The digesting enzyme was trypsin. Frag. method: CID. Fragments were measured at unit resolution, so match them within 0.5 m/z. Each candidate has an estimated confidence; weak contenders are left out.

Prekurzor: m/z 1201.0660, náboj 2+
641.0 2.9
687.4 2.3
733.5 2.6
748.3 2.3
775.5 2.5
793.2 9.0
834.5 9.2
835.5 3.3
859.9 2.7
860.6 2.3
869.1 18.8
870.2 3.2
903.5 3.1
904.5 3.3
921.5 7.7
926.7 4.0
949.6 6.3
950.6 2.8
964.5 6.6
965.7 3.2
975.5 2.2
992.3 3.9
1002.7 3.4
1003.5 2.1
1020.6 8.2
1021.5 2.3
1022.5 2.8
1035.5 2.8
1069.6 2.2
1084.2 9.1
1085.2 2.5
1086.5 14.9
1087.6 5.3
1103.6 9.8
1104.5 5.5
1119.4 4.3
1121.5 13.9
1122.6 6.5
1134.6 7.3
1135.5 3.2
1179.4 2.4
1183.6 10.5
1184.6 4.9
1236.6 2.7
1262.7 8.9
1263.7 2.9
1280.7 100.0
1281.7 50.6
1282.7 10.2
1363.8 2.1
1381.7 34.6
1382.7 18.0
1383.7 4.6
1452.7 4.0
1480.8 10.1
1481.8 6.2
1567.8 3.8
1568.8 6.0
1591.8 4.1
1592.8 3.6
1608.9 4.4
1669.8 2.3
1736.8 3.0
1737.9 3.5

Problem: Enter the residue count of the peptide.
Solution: Residues: 22.

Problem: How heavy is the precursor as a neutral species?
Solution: M = (m/z − 1.00728) × 2 = 2400.117 Da.

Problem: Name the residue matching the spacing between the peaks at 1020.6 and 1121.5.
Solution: The peaks are 100.9 apart, matching threonine (T) with residue mass 101.0.

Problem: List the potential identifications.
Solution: AYWEDGAQVTPPHDTGIMDAVK
Certainty: 90%

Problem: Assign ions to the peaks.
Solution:
733.5 y7
834.5 y8
949.6 y9
1086.5 y10
1183.6 y11
1280.7 y12
641.0 y12²⁺
1381.7 y13
1480.8 y14
1608.9 y15
1736.8 y17
869.1 y17²⁺
1084.2 y20²⁺
793.2 b7
921.5 b8
1020.6 b9
1121.5 b10
1452.7 b13
1567.8 b14
1262.7 y12-H2O
1363.8 y13-H2O
1591.8 y15-NH3
775.5 b7-H2O
903.5 b8-H2O
904.5 b8-NH3
1103.6 b10-H2O
835.5 y8 isotope
950.6 y9 isotope
1021.5 b9 isotope
1087.6 y10 isotope
1122.6 b10 isotope
1184.6 y11 isotope
1281.7 y12 isotope
1382.7 y13 isotope
1481.8 y14 isotope
1592.8 y15-NH3 isotope
1737.9 y17 isotope

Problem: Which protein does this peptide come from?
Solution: Phosphoglucomutase (SAMN02745229_04039, A0A1M6G7G0, Butyrivibrio fibrisolvens), residues 159 to 180.

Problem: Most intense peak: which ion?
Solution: The ion y12 gives the peak at m/z 1280.7; it corresponds to the last 12 residues (PPHDTGIMDAVK), charge 1+.

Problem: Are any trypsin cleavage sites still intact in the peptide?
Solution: None were missed.